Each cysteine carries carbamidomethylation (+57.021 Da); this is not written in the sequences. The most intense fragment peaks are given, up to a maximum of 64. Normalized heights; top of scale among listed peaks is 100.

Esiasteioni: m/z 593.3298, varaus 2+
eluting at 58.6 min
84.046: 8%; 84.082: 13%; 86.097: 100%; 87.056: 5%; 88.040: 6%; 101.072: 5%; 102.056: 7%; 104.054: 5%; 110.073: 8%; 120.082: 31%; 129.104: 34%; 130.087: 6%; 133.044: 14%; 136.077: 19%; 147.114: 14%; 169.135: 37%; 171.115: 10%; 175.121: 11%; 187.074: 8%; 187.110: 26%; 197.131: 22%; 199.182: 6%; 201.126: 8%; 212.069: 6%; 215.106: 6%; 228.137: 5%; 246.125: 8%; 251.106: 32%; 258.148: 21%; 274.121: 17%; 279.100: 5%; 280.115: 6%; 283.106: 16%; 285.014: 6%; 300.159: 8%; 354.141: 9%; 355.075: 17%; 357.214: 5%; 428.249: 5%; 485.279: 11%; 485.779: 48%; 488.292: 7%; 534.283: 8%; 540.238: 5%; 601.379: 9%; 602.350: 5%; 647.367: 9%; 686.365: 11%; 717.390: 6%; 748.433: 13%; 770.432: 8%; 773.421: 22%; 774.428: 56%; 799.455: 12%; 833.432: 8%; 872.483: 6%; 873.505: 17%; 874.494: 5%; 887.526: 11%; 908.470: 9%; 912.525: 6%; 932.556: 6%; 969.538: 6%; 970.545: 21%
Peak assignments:
imm L/I: 86.097
imm N: 87.056
y(1): 175.121
a(2): 246.125
b(2): 274.121
y(6): 686.365
y(7): 799.455
y(8): 912.525
Sequence: SWILSVNPNR
Assignment confidence: 55%
Next best: none in contention

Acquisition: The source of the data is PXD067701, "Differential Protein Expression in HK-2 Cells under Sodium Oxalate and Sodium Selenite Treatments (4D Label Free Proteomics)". Sample from Homo sapiens. Sample details: strain: HK-2; material: cells; treatment: sodium oxalate. Protease for the digest: trypsin. The peptide ions were fragmented by HCD; the mass spectrometer was Q Exactive.